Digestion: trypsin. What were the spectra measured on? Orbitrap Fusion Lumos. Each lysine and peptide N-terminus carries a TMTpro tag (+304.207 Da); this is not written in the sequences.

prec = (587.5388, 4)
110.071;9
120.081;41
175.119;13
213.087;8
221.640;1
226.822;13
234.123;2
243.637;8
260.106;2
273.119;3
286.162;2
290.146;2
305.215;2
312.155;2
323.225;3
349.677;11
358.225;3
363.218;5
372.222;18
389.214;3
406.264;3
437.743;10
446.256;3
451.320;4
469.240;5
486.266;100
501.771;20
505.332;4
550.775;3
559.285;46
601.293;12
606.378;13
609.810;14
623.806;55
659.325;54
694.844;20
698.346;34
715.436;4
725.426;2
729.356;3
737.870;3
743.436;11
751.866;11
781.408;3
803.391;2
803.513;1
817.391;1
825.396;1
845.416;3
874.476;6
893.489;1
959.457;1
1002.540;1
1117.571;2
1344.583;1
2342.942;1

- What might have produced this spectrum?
  TVTHMQDEAANFPDPVDR 0.99

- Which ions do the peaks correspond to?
  110.07 (imm. H), 120.08 (imm. F), 175.12 (y1), 213.09 (int(PD)), 243.64 (y4^2), 260.11 (int(MQ)), 273.12 (y2-NH3), 290.15 (y2), 305.22 (tag ion), 312.16 (int(DPV)), 349.68 (y6^2), 363.22 (b4-H2O^2), 372.22 (b4^2), 389.21 (y3), 406.26 (b1), 437.74 (b5^2), 469.24 (y4-NH3), 486.27 (y4), 501.77 (b6^2), 505.33 (b2), 550.78 (b7-NH3^2), 559.29 (b7^2), 601.29 (y5), 606.38 (b3), 623.81 (b8^2), 659.33 (b9^2), 694.84 (b10^2), 698.35 (y6), 725.43 (b4-H2O), 743.44 (b4), 751.87 (b11^2), 825.40 (b12^2), 845.42 (y7), 874.48 (b5), 959.46 (y8), 1002.54 (b6), 1117.57 (b7)

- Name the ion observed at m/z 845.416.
  The ion y7 gives the peak at m/z 845.416; it corresponds to the last 7 residues (FPDPVDR), charge 1+.

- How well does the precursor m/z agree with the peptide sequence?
  The expected m/z is 587.5382, making the error +1.1 ppm.

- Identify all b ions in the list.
  b1, b2, b3, b4, b5, b6, b7, b8, b9, b10, b11 and b12.